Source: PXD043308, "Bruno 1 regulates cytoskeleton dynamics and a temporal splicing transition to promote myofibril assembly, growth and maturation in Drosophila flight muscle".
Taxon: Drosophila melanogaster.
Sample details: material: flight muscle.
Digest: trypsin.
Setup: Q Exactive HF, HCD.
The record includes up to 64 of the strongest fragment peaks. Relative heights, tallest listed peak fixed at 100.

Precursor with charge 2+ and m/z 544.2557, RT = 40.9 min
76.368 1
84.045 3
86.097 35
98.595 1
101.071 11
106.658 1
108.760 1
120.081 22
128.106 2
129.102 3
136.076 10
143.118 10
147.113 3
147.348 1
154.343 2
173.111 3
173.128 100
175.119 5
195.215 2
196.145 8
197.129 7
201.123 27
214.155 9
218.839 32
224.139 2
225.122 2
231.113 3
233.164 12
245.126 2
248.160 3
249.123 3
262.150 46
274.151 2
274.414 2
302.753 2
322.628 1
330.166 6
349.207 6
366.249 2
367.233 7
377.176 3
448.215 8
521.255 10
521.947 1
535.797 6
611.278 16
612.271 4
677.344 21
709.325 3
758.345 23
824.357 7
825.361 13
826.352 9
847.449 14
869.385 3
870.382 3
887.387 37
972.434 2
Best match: TVEFYADSR - 99%
Modifications: none | Formula: C48H70N12O17 | Theoretical neutral mass: 1086.4982 Da | Bond coverage: 7 of 8 | From protein: Paramyosin, isoform E (Prm, M9NDM6) | Residues: 269-277 | Protein's organism: Drosophila melanogaster
Annotated peaks:
84.045 immonium E-18
120.081 immonium F
136.076 immonium Y
173.128 a2
175.119 y1
201.123 b2
245.126 y2-17
262.150 y2
330.166 b3
377.176 y3
448.215 y4
611.278 y5
758.345 y6
826.352 b7
869.385 y7-18
887.387 y7
Probable second peptide in the scan: QLGIGVGDTTK (2+, m/z 544.80): y1 147.113, y2 248.160, y3 349.207, y5 521.255, y7 677.344, y9 847.449